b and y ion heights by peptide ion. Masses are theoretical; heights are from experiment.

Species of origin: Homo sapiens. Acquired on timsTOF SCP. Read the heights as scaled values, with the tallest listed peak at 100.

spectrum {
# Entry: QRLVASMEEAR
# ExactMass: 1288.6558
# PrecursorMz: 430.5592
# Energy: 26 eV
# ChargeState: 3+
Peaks
722.314: 76 y(6); 504.241: 94 y(4); 497.319: 41 b(4); 398.251: 55 b(3); 375.199: 53 y(3); 328.198: 28 b(6)^2
318.145: 100 y(5)^2; 246.156: 65 y(2)
}

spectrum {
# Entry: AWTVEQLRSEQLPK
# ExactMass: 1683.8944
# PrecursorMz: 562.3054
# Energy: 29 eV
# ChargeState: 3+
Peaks
1098.627: 13 y(9); 984.526: 14 b(8); 857.484: 8 y(7); 807.436: 30 y(13)^2; 769.902: 27 b(13)^2; 714.396: 100 y(12)^2
701.383: 12 y(6); 663.872: 28 y(11)^2; 614.351: 22 y(5); 614.338: 16 y(10)^2; 600.804: 16 b(10)^2; 549.817: 22 y(9)^2
485.788: 33 y(8)^2; 429.246: 24 y(7)^2; 359.171: 20 b(3); 357.250: 24 y(3); 258.124: 28 b(2); 244.166: 21 y(2)
}

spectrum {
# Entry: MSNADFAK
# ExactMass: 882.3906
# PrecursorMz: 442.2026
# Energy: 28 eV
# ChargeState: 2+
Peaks
752.357: 100 y(7); 665.325: 71 y(6); 551.282: 44 y(5); 519.187: 27 b(5); 480.245: 79 y(4); 365.218: 19 y(3)
219.080: 20 b(2)
}

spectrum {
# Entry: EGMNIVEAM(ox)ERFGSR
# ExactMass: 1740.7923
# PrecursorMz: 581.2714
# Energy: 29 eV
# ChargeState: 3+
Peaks
778.371: 48 y(13)^2; 712.851: 92 y(12)^2; 712.321: 81 b(12)^2; 655.830: 76 y(11)^2; 599.288: 97 y(10)^2; 549.753: 82 y(9)^2
485.232: 81 y(8)^2; 432.155: 100 b(4); 319.172: 49 y(3)
}

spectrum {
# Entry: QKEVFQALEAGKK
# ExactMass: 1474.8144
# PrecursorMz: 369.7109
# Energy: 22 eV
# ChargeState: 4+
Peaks
944.520: 82 b(8); 831.436: 40 b(7); 645.393: 17 y(6); 537.285: 97 b(9)^2; 532.309: 94 y(5); 496.282: 75 y(9)^2
472.764: 100 b(8)^2; 416.222: 90 b(7)^2; 403.266: 41 y(4); 386.203: 90 b(3); 275.208: 64 y(2); 257.161: 81 b(2)
}

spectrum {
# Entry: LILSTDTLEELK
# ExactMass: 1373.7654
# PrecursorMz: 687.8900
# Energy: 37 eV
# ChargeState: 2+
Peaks
1261.689: 12 y(11); 1148.604: 45 y(10); 1035.521: 36 y(9); 948.488: 26 y(8); 847.441: 26 y(7); 744.414: 40 b(7)
732.414: 100 y(6); 631.366: 5 y(5); 518.282: 100 y(4); 427.292: 30 b(4); 389.239: 70 y(3); 340.259: 41 b(3)
260.197: 45 y(2); 227.175: 42 b(2)
}

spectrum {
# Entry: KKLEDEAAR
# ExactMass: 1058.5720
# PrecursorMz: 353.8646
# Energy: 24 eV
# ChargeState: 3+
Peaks
803.389: 37 y(7); 690.305: 46 y(6); 446.236: 43 y(4); 370.281: 48 b(3); 345.656: 100 y(6)^2; 257.197: 51 b(2)
}

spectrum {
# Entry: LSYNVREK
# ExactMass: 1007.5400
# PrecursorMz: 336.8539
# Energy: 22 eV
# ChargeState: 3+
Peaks
808.431: 20 y(6); 645.368: 100 y(5); 531.325: 48 y(4); 432.257: 34 y(3); 404.719: 30 y(6)^2; 323.188: 73 y(5)^2
}

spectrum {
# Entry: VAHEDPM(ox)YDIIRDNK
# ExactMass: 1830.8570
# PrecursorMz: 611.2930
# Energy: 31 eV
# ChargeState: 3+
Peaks
796.329: 44 b(7); 758.452: 69 y(6); 698.332: 71 y(11)^2; 649.294: 61 b(6); 645.368: 98 y(5); 640.819: 57 y(10)^2
552.241: 55 b(5); 532.284: 100 y(4); 480.200: 66 b(8)^2; 437.214: 71 b(4); 379.730: 78 y(6)^2; 376.183: 71 y(3)
325.151: 64 b(6)^2; 308.172: 33 b(3); 261.156: 90 y(2)
}